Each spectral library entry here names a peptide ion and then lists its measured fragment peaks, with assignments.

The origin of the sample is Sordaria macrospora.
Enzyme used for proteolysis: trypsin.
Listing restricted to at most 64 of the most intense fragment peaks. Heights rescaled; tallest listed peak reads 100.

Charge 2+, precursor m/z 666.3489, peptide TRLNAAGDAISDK
101.107:3 immonium K
126.466:2
126.475:3
129.103:63 y1-H2O
130.087:30 y1-NH3
147.113:57 y1
218.150:14
226.119:10
241.129:15 b2-NH3
244.129:3 y2-H2O
245.112:3 y2-NH3
262.140:39 y2
301.838:8
307.213:7
331.161:5 y3-H2O
341.216:3
349.172:83 y3
354.218:3 b3-NH3
400.208:12 b8²⁺
421.734:2
435.723:6 b9²⁺
462.259:12 y4
472.254:3
485.283:3 b4
515.307:6
524.756:3
533.292:40 y5
556.328:3 b5
581.298:5
602.318:8
609.802:9
627.357:15 b6
634.356:19
644.334:16
646.304:12
648.333:3
658.843:3
705.353:9
723.130:3
727.428:4
757.351:6
776.379:5 y8
799.408:100 b8
847.407:6 y9
862.440:5
870.442:95 b9
871.425:3
943.500:8
955.532:56 a10
961.457:3 y10
983.530:75 b10
1007.501:5
1025.481:3
1042.565:18 a11
1047.499:6
1052.550:8 b11-H2O
1070.557:26 b11
1074.537:11 y11
1087.581:3
1114.536:9
1139.499:4
1185.588:74 b12
1203.580:13
1313.679:55
Match probability: 99%

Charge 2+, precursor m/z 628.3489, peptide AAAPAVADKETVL
115.087:16 a2
129.102:8
132.102:31 y1
141.102:34 AP-CO internal
143.081:72 b2
169.097:100 AP internal
173.129:4 TV-CO internal
198.506:3
201.124:8 TV internal
214.119:24 b3
231.170:20 y2
240.135:17 AAP internal
268.133:4
268.165:31 PAV internal
311.170:11 b4
311.208:7
339.204:20 APAV internal
382.208:11 b5
397.708:6
406.712:11
410.240:12
426.196:3
442.247:28
444.211:7 ADKE internal
447.243:10
453.283:5 a6
454.229:15 b10-NH3²⁺
456.244:10
458.260:4 KETV internal
477.758:5
481.276:16 b6
521.793:61 y10²⁺
525.270:3
543.279:4
545.257:9
573.285:4
582.316:11
589.357:8 y5
614.308:3
626.314:15
644.324:34
693.358:6
704.385:20 y6
711.363:13
715.375:3
725.374:11
743.394:23
775.421:47 y7
794.398:15
812.414:31
814.429:13
818.439:3
856.468:5 y8-H2O
865.447:15
874.490:37 y8
883.457:10
893.472:16
911.483:33
945.521:22 y9
981.482:3
982.509:5
1007.508:20 b11-H2O
1025.521:17 b11
1042.577:24 y10
Match probability: 99%

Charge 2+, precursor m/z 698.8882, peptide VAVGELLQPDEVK
101.070:4 immonium Q
102.055:4 immonium E
110.071:10
120.081:8
129.102:8 y1-H2O
130.087:4 y1-NH3
136.076:7
143.118:28 a2
147.113:9 y1
157.097:6 VG internal
159.092:4
171.113:61 b2
175.119:6
187.071:6 GE internal
199.180:7 LL-CO internal
213.087:4 PD internal
225.160:12
227.175:3 LL internal
242.150:3 LQ internal
243.134:4 EL internal
245.077:3 DE internal
246.181:11 y2
270.181:7 b3
286.139:19 VGE internal
300.155:15 GEL internal
327.201:2 b4
342.129:11 PDE internal
354.203:2
355.234:2 LLQ internal
357.172:10
357.223:4
375.223:5 y3
399.226:8 VGEL internal
413.247:6
427.204:3
428.252:2 a5
441.198:10 PDEV internal
442.266:4
453.162:3
455.260:4
456.244:5 b5
467.285:2
470.259:7
490.251:4 y4
512.304:3
524.306:3
541.331:3
569.320:3
574.274:6
583.345:4
587.303:100 y5
673.341:6
715.359:13 y6
786.428:6
787.394:4
828.446:42 y7
851.375:4
941.524:32 y8
1007.474:4
1070.571:12 y9
1087.535:3
1106.537:4
1127.593:57 y10
1226.663:17 y11
Match probability: 99%

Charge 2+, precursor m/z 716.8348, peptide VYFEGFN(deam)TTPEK
117.102:7
120.081:32 immonium F
126.467:1
129.102:12 y1-H2O
136.075:73 immonium Y
147.113:8 y1
175.119:4
199.107:3 TP internal
199.180:2
211.107:8
226.155:18
227.102:8 PE internal
228.134:29
233.131:3
235.144:100 a2
249.123:16 FE-CO internal
258.144:3 y2-H2O
261.125:5
263.139:53 b2
276.157:3 y2
277.118:19 FE internal
283.144:15 YF-CO internal
301.830:8
311.138:7 YF internal
313.186:4
334.139:8 FEG internal
337.187:2
341.216:6
355.198:6 y3-H2O
365.185:4
373.208:57 y3
390.170:4
401.287:2
410.205:7 b3
440.180:4 YFE internal
453.214:3
456.244:3 y4-H2O
474.255:17 y4
557.291:3 y5-H2O
572.305:5
575.304:40 y5
596.255:2
628.414:5
655.289:2
690.331:39 y6
743.440:3
780.315:3
790.422:3
837.397:12 y7
847.932:3
858.411:1
876.411:2 y8-H2O
894.420:63 y8
961.023:6
1005.449:13 y9-H2O
1023.463:37 y9
1024.441:2
1043.548:5
1069.560:10
1152.518:2 y10-H2O
1170.531:60 y10
1267.658:36
1333.586:5 y11
1807.945:5
Match probability: 99%

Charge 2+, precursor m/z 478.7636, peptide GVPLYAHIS
70.066:76 immonium P
72.081:31 immonium V
74.060:3
84.045:4
84.081:10
86.097:100 immonium L/I
87.056:2
88.040:2 y1-H2O
101.071:3
102.055:2
110.071:37 immonium H
120.081:9
129.102:70 a2
136.076:10 immonium Y
143.081:2
143.117:5
147.113:2
157.097:16 b2
159.113:3
167.081:3
171.112:2
171.149:4
173.128:3
175.118:8
183.149:52 PL-CO internal
195.076:6
198.171:3
201.123:4 y2-H2O
209.102:5 AH internal
211.144:24 PL internal
212.102:2
219.134:9 y2
223.155:3 HI-CO internal
229.165:3
251.150:11 HI internal
254.149:2 b3
259.073:4
277.656:4
288.201:5
291.655:19
322.186:4 AHI internal
334.199:2
348.196:7
356.193:22 y3
372.166:24 YAH internal
373.218:5
374.210:11 PLY internal
400.718:33 y7²⁺
417.246:4
427.230:7 y4
445.246:8 PLYA internal
457.256:6
485.249:21 LYAH internal
513.240:2
554.308:17
570.336:4
582.304:54 PLYAH internal
590.294:33 y5
598.336:12
648.850:5
695.385:5 PLYAHI internal
703.376:18 y6
719.882:6
800.424:7 y7
Match probability: 99%